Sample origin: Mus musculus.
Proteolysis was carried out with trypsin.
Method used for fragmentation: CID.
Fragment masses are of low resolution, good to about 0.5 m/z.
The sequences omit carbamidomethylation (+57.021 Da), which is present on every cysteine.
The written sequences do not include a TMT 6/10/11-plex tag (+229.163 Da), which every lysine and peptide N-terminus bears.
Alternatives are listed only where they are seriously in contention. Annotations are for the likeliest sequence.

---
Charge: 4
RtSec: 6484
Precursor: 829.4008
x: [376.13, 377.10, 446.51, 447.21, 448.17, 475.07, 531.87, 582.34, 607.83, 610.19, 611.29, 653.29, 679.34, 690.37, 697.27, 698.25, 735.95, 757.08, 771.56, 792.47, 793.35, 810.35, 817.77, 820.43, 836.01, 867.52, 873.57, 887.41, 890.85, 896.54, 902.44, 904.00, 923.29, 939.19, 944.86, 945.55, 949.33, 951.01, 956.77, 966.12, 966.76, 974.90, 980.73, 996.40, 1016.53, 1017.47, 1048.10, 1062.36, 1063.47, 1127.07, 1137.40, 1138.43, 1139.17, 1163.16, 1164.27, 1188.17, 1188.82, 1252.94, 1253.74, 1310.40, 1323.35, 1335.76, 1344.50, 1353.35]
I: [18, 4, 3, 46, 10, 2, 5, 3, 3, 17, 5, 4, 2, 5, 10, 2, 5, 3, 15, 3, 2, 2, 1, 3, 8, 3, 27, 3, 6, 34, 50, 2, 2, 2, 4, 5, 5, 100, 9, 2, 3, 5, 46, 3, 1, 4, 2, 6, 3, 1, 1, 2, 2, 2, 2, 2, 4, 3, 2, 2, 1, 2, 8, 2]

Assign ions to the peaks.
376.13: y1 +K, 447.21: y2 +A, 610.19: y3 +Y, 697.27: y4 +S, 810.35: y5 +L, 887.41: y13++, 996.40: y15++ +FA, 949.33: b6, 1062.36: b7 +I, 771.56: b11++, 1252.94: b19++, 448.17: y2 13C, 611.29: y3 13C, 698.25: y4 13C, 1063.47: b7 13C

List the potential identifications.
FDENDVITCFANFETDEVELSYAK
P(correct): 99%

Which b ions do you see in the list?
b6, b7, b11 and b19.